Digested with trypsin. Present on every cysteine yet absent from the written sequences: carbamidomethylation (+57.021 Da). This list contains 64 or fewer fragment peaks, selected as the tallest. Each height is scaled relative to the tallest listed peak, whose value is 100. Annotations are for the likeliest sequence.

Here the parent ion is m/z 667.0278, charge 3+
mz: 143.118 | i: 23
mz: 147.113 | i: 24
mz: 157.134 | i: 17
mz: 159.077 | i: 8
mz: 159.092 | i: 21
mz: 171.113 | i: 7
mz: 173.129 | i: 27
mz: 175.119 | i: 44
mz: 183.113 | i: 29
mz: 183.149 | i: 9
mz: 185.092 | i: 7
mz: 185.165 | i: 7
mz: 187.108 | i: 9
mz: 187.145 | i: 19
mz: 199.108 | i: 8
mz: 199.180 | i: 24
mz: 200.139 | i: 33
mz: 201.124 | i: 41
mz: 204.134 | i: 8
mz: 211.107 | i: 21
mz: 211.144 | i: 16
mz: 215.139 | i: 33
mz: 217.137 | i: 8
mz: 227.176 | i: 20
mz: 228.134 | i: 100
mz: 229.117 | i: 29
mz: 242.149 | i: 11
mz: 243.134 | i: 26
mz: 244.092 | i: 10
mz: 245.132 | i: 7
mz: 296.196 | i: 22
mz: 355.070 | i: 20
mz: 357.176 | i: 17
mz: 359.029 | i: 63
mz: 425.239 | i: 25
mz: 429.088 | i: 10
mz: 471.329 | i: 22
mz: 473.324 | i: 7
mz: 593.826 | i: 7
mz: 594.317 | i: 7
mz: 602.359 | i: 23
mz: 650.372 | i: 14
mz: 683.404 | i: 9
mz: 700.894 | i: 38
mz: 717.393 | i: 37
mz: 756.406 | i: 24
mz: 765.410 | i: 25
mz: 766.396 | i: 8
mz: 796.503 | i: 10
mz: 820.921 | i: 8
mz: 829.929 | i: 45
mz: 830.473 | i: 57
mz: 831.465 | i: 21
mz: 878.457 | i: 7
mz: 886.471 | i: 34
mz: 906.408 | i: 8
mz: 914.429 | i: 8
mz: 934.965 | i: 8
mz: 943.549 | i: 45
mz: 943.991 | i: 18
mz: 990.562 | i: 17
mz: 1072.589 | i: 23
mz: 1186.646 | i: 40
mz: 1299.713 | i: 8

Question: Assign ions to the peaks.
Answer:
175.119	y1 +R
473.324	y4 +AVK
602.359	y5 +E
717.393	y6 +D
830.473	y7 +L
943.549	y8 +L
1072.589	y9 +E
1186.646	y10 +N
593.826	y10(2+)
1299.713	y11 +L
650.372	y11(2+)
700.894	y12(2+) +T
765.410	y13(2+) +E
829.929	y14(2+) +E
886.471	y15(2+) +L
228.134	b2 +IN
756.406	y13-H2O(2+)
820.921	y14-H2O(2+)
211.107	b2-NH3
200.139	a2
143.118	int AV-CO
171.113	int AV
187.145	int TL-CO
199.180	int LL-CO
201.124	int LD-CO
215.139	int TL
227.176	int LL
229.117	int LD
243.134	int LE
244.092	int NE
357.176	int NLE

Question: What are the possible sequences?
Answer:
1) INLEETLNELLDEAVKR	confident, 99%

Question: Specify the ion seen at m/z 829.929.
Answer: The m/z 829.929 peak is y14(2+), meaning the last 14 residues (EETLNELLDEAVKR), charge 2+.

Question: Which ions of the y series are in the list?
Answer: y1, y4, y5, y6, y7, y8, y9, y10, y11, y12, y13, y14 and y15.

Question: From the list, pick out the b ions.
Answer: b2.

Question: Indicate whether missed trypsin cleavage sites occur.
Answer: 1, C-terminal to K16.